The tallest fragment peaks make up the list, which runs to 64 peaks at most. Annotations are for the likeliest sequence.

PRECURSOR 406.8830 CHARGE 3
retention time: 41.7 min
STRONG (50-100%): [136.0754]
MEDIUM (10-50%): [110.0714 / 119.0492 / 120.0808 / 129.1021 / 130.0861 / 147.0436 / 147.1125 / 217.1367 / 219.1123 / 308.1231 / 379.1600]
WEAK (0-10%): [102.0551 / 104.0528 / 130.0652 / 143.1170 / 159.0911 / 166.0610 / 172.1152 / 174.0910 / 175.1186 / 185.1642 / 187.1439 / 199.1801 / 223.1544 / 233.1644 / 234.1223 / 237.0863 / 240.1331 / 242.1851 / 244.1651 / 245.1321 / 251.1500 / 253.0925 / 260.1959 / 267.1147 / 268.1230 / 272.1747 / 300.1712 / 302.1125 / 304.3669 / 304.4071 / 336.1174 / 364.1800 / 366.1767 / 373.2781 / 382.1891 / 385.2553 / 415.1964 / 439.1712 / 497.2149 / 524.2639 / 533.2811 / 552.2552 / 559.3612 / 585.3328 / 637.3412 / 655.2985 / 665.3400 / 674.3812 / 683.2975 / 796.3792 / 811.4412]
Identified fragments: 147.1125: y1+, 260.1959: y2+, 373.2781: y3+, 187.1439: y3++, 559.3612: y4+, 674.3812: y5+, 811.4412: y6+, 129.1021: y1-H2O+, 130.0861: y1-NH3+, 242.1851: y2-H2O+, 267.1147: a2+, 217.1367: int ML-CO, 223.1544: int LH-CO, 245.1321: int ML, 251.1500: int LH, 253.0925: int HD, 272.1747: int WL-CO, 300.1712: int WL, 302.1125: int DW, 366.1767: int LHD, 382.1891: int MLH, 415.1964: int DWL, 439.1712: int HDW, 497.2149: int MLHD, 552.2552: int LHDW, 104.0528: imm(M), 110.0714: imm(H), 136.0754: imm(Y), 159.0911: imm(W)
Candidate: YMLHDWLIK
Match confidence: 99%
Modified residues: none | Precursor error: +0.4 ppm | Share of listed intensity explained: 61% | From protein: Hexosyltransferase (PCOR1329_LOCUS56302, A0ABN9VB56)

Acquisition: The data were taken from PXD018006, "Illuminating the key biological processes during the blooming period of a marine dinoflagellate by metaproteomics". The sample derives from Prorocentrum donghaiense. Conditions of this sample: material: cells (field phytoplankton); setting: coastal sea, dinoflagellate bloom area; extract: tryptic peptides, high-pH reversed-phase fraction. Protease for the digest: trypsin. Recorded with HCD fragmentation (instrument: Q Exactive HF).